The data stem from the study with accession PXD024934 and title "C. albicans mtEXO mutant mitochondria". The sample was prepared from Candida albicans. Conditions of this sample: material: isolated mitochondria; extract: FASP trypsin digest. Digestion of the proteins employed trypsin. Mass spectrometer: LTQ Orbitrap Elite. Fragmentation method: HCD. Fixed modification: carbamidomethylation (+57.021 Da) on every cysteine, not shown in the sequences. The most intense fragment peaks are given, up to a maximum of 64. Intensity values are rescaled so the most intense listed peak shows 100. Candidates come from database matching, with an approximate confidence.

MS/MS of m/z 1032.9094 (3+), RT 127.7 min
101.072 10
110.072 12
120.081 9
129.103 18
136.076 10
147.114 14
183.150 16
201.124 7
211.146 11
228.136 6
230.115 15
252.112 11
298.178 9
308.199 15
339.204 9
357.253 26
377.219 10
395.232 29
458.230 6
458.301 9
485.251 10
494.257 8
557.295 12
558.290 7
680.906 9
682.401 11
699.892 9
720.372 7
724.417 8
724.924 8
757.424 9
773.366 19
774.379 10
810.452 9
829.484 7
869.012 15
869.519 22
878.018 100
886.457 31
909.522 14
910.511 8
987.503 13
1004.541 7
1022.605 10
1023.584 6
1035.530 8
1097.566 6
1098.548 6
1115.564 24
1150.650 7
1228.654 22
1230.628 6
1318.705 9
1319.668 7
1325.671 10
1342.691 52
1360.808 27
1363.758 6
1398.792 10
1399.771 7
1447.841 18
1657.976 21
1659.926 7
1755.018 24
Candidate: KAEEVSEITQLNPPISPLQIVQSHTPLK - almost certain, 99%
Modified residues: none
Calculated mass: 3095.6867 Da
Explained intensity: 83%
Bonds covered: 20 of 27
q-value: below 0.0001
Measured neutral mass: 3095.706 Da
Residues whose order the peaks leave open: K1-E4, S6-E7, P14-I15, P17-L18, P26-L27
Interpreted peaks:
101.072 10 imm(Q)
110.072 12 imm(H)
120.081 9 ?
129.103 18 y1-H2O
136.076 10 ?
147.114 14 y1
183.150 16 internal PI-CO
201.124 7 internal IS
211.146 11 internal PI
228.136 6 internal LN
230.115 15 internal TQ
252.112 11 ?
298.178 9 y5++
308.199 15 internal PPI
339.204 9 internal PLQ
357.253 26 y3
377.219 10 ?
395.232 29 internal PPIS
458.230 6 b4
458.301 9 y4
485.251 10 b9-H2O++
494.257 8 b9++
557.295 12 b5
558.290 7 b10++
680.906 9 y12++
682.401 11 y6
699.892 9 ?
720.372 7 b13++
724.417 8 y13++
724.924 8 y13++ M+1
757.424 9 ?
773.366 19 b7
774.379 10 ?
810.452 9 y7
829.484 7 y15++
869.012 15 y16-H2O++
869.519 22 y16-H2O++ M+1
878.018 100 y16++
886.457 31 b8
909.522 14 y8
910.511 8 ?
987.503 13 b9
1004.541 7 ?
1022.605 10 y9
1023.584 6 ?
1035.530 8 ?
1097.566 6 b10-H2O
1098.548 6 b10-NH3
1115.564 24 b10
1150.650 7 y10
1228.654 22 b11
1230.628 6 ?
1318.705 9 ?
1319.668 7 ?
1325.671 10 b12-NH3
1342.691 52 b12
1360.808 27 y12
1363.758 6 ?
1398.792 10 ?
1399.771 7 ?
1447.841 18 y13
1657.976 21 y15
1659.926 7 ?
1755.018 24 y16